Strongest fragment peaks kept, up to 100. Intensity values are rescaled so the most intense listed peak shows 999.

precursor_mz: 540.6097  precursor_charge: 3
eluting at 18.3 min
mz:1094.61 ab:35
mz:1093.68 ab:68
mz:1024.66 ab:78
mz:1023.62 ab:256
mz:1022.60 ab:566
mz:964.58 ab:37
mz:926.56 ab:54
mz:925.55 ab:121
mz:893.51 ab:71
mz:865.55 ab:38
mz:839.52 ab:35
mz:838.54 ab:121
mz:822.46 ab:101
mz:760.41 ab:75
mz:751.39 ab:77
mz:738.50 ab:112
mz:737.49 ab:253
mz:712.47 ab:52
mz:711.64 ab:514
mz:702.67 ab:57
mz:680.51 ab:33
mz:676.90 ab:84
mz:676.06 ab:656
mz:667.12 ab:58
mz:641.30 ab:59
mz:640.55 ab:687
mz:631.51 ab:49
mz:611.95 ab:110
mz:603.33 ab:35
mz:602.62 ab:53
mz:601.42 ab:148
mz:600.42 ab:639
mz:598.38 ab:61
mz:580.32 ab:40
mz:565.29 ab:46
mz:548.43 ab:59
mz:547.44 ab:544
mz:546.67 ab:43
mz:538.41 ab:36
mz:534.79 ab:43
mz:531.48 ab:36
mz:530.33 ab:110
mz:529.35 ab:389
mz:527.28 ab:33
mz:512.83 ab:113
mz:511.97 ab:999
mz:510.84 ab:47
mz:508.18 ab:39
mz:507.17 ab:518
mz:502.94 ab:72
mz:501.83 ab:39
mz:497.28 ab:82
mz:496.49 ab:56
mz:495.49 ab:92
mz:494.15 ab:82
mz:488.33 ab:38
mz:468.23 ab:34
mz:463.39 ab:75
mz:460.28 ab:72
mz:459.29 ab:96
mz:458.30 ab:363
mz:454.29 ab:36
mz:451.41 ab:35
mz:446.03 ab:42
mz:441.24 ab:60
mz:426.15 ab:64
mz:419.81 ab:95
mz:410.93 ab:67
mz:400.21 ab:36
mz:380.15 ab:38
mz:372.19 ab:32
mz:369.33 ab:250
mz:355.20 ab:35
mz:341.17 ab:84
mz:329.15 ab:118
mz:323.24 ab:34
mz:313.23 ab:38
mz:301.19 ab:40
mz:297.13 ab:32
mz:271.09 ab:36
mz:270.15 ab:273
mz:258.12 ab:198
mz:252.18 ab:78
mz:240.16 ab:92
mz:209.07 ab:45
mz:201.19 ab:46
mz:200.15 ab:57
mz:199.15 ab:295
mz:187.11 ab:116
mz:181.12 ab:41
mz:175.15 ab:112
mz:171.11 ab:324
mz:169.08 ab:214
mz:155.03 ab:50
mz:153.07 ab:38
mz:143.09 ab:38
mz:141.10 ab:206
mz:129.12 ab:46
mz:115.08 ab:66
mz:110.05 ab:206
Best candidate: TPAAGEAPSTHAAPSVR (prob. 99%)
Mods: none
Monoisotopic mass: 1618.8063 Da
Error: +0.6 ppm
Share of listed intensity explained: 71%
Bonds covered: 14 of 16
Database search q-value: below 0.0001
Protein: Uncharacterized protein (TGME49_293540, A0A125YQW3)
Organism: Toxoplasma gondii
Observed mass: 1618.807 Da
Order not shown by the fragments: P14-V16
Marked peaks:
| m/z | ion |
|---|---|
| 175.15 | y1 |
| 458.30 | y4 |
| 529.35 | y5 |
| 600.42 | y6 |
| 737.49 | y7 |
| 369.33 | y7²⁺ |
| 838.54 | y8 |
| 419.81 | y8²⁺ |
| 925.55 | y9 |
| 463.39 | y9²⁺ |
| 1022.60 | y10 |
| 511.97 | y10²⁺ |
| 1093.68 | y11 |
| 547.44 | y11²⁺ |
| 611.95 | y12²⁺ |
| 640.55 | y13²⁺ |
| 676.06 | y14²⁺ |
| 711.64 | y15²⁺ |
| 507.17 | y16³⁺ |
| 199.15 | b2 |
| 270.15 | b3 |
| 341.17 | b4 |
| 527.28 | b6 |
| 598.38 | b7 |
| 510.84 | b11²⁺ |
| 252.18 | b3-H2O |
| 323.24 | b4-H2O |
| 580.32 | b7-H2O |
| 171.11 | a2 |
| 110.05 | imm(H) |
| 459.29 | y4 M+1 |
| 530.33 | y5 M+1 |
| 601.42 | y6 M+1 |
| 738.50 | y7 M+1 |
| 839.52 | y8 M+1 |
| 926.56 | y9 M+1 |
| 1023.62 | y10 M+1 |
| 1094.61 | y11 M+1 |

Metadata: The biological source of the sample is Toxoplasma gondii. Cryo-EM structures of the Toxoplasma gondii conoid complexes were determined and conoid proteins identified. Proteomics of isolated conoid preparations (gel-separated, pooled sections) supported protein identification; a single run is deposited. The peptides come from proteins digested with trypsin. The spectra were recorded on Orbitrap Eclipse. Fragment tolerance: 0.5 m/z.